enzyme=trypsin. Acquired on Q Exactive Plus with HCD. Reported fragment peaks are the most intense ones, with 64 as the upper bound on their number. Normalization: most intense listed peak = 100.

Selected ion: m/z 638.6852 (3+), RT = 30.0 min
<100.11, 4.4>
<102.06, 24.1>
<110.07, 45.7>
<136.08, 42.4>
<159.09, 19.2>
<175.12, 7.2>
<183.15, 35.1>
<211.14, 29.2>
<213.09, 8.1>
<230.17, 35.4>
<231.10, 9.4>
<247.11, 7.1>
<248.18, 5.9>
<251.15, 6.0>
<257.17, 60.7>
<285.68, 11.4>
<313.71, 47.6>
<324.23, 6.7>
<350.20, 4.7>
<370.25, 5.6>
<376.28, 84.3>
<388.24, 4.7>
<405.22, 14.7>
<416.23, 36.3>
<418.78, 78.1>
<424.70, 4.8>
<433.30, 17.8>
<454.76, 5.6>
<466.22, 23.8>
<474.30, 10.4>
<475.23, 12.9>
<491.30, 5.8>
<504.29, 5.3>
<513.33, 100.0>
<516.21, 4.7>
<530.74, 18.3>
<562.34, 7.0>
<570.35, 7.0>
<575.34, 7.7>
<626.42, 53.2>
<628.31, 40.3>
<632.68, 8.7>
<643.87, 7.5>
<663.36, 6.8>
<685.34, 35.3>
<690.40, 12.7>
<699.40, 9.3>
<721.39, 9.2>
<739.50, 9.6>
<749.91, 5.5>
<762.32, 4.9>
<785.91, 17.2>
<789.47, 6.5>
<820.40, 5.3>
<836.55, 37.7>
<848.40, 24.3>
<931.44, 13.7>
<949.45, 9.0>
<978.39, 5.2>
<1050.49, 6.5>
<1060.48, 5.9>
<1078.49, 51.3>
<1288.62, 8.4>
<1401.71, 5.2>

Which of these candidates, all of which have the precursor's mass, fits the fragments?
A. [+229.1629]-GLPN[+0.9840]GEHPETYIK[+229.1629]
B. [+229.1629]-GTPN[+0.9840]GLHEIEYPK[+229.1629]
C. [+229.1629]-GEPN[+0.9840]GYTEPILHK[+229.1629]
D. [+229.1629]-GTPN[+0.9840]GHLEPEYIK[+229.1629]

C

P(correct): 0.98
What each peak is:
* 102.06 = E immonium
* 110.07 = H immonium
* 136.08 = Y immonium
* 183.15 = internal PI-CO
* 211.14 = internal PI
* 213.09 = internal PN[+0.9840]
* 230.17 = whole tag
* 231.10 = internal TE
* 251.15 = internal LH
* 257.17 = y2(2+)
* 313.71 = y3(2+)
* 324.23 = internal PIL
* 370.25 = y4(2+)
* 376.28 = y1
* 388.24 = a2
* 416.23 = b2
* 418.78 = y5(2+)
* 474.30 = y6-H2O(2+)
* 513.33 = y2
* 626.42 = y3
* 628.31 = b4
* 632.68 = parent-H2O(3+)
* 643.87 = y9(2+)
* 685.34 = b5
* 739.50 = y4
* 749.91 = y11(2+)
* 820.40 = a6
* 836.55 = y5
* 848.40 = b6
* 931.44 = b7-H2O
* 949.45 = b7
* 1050.49 = a8
* 1060.48 = b8-H2O
* 1078.49 = b8
* 1288.62 = b10
* 1401.71 = b11